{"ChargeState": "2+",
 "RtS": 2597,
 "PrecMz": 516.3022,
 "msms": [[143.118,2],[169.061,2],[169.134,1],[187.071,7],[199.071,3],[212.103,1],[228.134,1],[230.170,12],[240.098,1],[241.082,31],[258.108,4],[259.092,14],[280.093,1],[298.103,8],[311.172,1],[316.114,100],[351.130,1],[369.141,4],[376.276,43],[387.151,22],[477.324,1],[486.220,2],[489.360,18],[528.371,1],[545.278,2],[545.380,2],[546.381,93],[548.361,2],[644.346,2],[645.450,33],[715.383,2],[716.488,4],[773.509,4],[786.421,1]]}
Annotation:
* 376.28 = y1 +K(tmt)
* 489.36 = y2 +L
* 546.38 = y3 +G
* 645.45 = y4 +V
* 716.49 = y5 +A
* 773.51 = y6 +G
* 259.09 = b2 +(ac)-SE
* 316.11 = b3 +G
* 387.15 = b4 +A
* 486.22 = b5 +V
* 528.37 = y3-H2O
* 241.08 = b2-H2O
* 298.10 = b3-H2O
* 369.14 = b4-H2O
* 169.06 = internal EG-H2O
* 187.07 = internal EG
* 228.13 = internal GAV
* 240.10 = internal EGA-H2O
* 258.11 = internal EGA
* 230.17 = cleaved tag
Assignment: (ac)-SEGAVGLK(tmt)
P(correct): 99%
Also possible: none
Modifications: acetylation on the N-terminus and a TMT 6/10/11-plex tag on K8 | Theoretical neutral mass: 1030.5862 Da | Error: +3.6 ppm | Explained intensity: 94% | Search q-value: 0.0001 | Protein match: Uncharacterized protein, isoform B (CG5822, M9PCM2) | Residues: 2-9 | Species: Drosophila melanogaster | Measured neutral mass: 1030.590 Da

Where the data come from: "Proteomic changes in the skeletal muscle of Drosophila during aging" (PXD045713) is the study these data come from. In terms of species, the sample is from Drosophila melanogaster. Recorded for this sample: run type: fraction series; strain: w1118; material: thorax (skeletal muscle), male; mixed conditions: age 1 week and 8 weeks; fraction: 6. Cleavage enzyme: trypsin. Spectra were acquired by HCD fragmentation; the instrument was Orbitrap Fusion.